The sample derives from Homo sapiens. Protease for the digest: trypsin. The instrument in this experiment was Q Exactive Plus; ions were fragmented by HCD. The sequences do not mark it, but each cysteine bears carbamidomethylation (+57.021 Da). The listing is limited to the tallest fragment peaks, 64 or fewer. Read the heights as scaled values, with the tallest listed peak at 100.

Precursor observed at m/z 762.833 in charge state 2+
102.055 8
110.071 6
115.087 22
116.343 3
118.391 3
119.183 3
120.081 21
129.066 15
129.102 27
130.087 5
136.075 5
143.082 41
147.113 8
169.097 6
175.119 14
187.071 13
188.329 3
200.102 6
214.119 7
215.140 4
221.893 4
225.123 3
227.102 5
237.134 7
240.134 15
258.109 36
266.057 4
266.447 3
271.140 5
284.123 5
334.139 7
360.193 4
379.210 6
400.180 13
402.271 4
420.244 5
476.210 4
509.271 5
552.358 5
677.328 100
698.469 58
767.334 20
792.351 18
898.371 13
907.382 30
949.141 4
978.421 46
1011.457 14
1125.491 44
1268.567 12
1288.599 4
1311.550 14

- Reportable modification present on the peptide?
  Negative.

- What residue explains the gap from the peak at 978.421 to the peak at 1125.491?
  Here the gap is 147.070, a match for phenylalanine (F) with its residue mass of 147.068.

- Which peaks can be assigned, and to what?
  147.113 (y1 +K) | 420.244 (y4 +SSV) | 677.328 (y6 +PC) | 792.351 (y7 +D) | 907.382 (y8 +D) | 978.421 (y9 +A) | 1125.491 (y10 +F) | 1311.550 (y12 +GE) | 143.082 (b2 +AA) | 214.119 (b3 +A) | 271.140 (b4 +G) | 400.180 (b5 +E) | 129.102 (y1-18) | 130.087 (y1-17) | 115.087 (a2) | 129.066 (int(AG)) | 187.071 (int(GE)) | 200.102 (int(AAG)) | 258.109 (int(AGE)) | 334.139 (int(GEF)) | 102.055 (E immonium) | 120.081 (F immonium)

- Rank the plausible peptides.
  1) AAAGEFADDPCSSVK (high)
Probable co-eluting peptide: EKEQLMASDDFGR, charge 2, m/z 763.35; its peaks: 175.119 (y1) | 379.210 (y3) | 767.334 (y7) | 898.371 (y8) | 1011.457 (y9)